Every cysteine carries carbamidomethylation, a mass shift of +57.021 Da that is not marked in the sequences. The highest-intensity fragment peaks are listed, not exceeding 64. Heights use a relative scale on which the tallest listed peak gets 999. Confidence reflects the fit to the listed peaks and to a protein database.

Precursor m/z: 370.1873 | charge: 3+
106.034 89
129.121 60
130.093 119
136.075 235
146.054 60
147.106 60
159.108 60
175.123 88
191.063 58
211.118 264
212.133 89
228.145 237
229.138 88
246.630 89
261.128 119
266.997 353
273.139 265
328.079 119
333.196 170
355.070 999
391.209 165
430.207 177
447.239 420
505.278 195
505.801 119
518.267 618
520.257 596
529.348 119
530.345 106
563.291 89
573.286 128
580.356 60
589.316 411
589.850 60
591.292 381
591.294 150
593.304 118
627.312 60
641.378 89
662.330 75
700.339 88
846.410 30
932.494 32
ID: ARYEAANWK
Match confidence: 0.99
Other candidates: none
Formula: C50H73N15O14 | Theoretical neutral mass: 1107.5461 Da | Matched intensity: 50% | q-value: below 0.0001
Peak assignments: immonium Y = 136.08, b2-NH3 = 211.12, b2 = 228.15, y2 = 333.20, b3 = 391.21, y3-NH3 = 430.21, y3 = 447.24, y4 = 518.27, b4 = 520.26, b5-H2O = 573.29, y5 = 589.32, b5 = 591.29, b6 = 662.33, y6-H2O = 700.34

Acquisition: The sample was digested using trypsin.